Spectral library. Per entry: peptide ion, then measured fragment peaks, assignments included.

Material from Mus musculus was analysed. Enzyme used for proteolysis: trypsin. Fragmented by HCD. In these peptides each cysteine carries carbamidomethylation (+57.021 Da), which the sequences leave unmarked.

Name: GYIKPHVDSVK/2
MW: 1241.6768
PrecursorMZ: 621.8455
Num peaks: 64
86.097 414 Imm-L/I
87.056 107
95.061 97
101.071 137
110.072 247 Imm-H
125.071 90
129.102 999 y(1)-18
130.087 264 y(1)-17
136.076 142 Imm-Y
141.066 78
147.113 431 y(1)
164.081 85
167.081 102
175.119 308
183.113 102
193.095 195 a(2)
197.129 113
201.123 141
210.025 94
215.139 349
221.093 143 b(2)
225.123 77
229.118 159
231.080 91
235.119 86
240.133 76
242.185 110
243.134 236
258.143 81
278.153 211
312.154 89
333.213 83 y(3)
334.179 102 b(3)
343.161 514
375.171 91
376.171 110
392.194 154
393.197 255
449.215 78 PHVD internal
455.259 110 y(8)^2
490.251 81 b(9)-18^2
499.254 74 b(9)^2
500.257 74
506.285 230
552.294 178
565.290 78
589.789 151
603.284 131
604.305 357
612.309 104
612.779 120
613.280 202
617.296 81
730.391 105
753.335 72
754.342 96
781.421 722 y(7)
812.407 85
899.439 190
900.443 293
909.511 107 y(8)
998.503 134
999.506 154
1012.505 101
Confidence: 99%

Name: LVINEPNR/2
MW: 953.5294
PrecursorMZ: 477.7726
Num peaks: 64
70.066 255 Imm-P
72.081 819 Imm-V
74.061 71
84.045 138 Imm-E-18
84.081 280
86.097 999 Imm-L/I
87.056 64 Imm-N
88.040 55
101.071 87
102.055 102 Imm-E
110.072 359
112.087 54 Imm-R-17
120.081 264
126.091 50
128.107 117
129.102 463
130.065 68
130.086 157
136.076 305
143.118 72
147.113 243
157.133 278
158.092 53 y(1)-17
159.092 56
169.097 50
171.113 53
171.149 399
173.128 47
175.119 360 y(1)
181.097 51
183.112 54
185.128 59
185.165 464 a(2)
187.108 71
197.128 55
199.144 106
201.123 431
213.159 200 b(2)
215.101 47
216.442 111
228.134 52
229.117 112
244.165 49
251.103 172
272.172 54
288.203 66
322.189 102
371.237 100
376.153 58
386.217 138 y(3)
390.246 57
417.702 47
424.730 53
459.702 99
469.725 55
505.266 56
515.256 67 y(4)
629.292 146
634.306 53
735.359 65
742.382 247 y(6)
743.372 62
751.364 57
770.258 64
Confidence: 98%

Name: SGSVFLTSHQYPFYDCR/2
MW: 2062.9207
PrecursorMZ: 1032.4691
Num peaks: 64
175.119 178 y(1)
214.082 82 b(3)-18
232.092 142 b(3)
246.156 584
249.159 55
277.154 60
285.156 60
303.166 76 a(4)
313.151 186 b(4)-18
331.161 140 b(4)
335.149 999 y(2)
348.190 57
450.172 94 y(3)
450.235 73 a(5)
460.217 130 b(5)-18
472.214 697
478.229 152 b(5)
489.241 448
573.301 81 b(6)-18
591.312 64 b(6)
613.243 69 y(4)
643.274 62 y(9)^2
674.351 53 b(7)-18
737.313 85 y(11)^2
760.306 55 y(5)
793.857 87 y(12)^2
828.411 61
830.438 77
857.359 939 y(6)
867.390 193 y(13)^2
888.461 74 a(9)
898.446 113 b(9)-18
916.455 103 b(9)
917.443 90
933.481 128
943.448 546
979.450 95
1006.501 61
1014.480 80
1016.504 58
1020.422 576 y(7)
1023.472 190
1023.978 450
1044.509 349 b(10)
1122.540 531
1131.457 122 y(8)-17
1148.482 392 y(8)
1179.584 81 a(11)
1207.571 376 b(11)
1235.556 95
1237.567 60
1285.541 430 y(9)
1320.636 105
1372.573 498 y(10)
1451.683 56 b(13)
1461.707 62
1473.619 592 y(11)
1576.746 473
1586.712 299 y(12)
1593.774 562
1729.791 200 b(15)
1733.766 135 y(13)
1819.835 504
1890.876 71
Confidence: 99%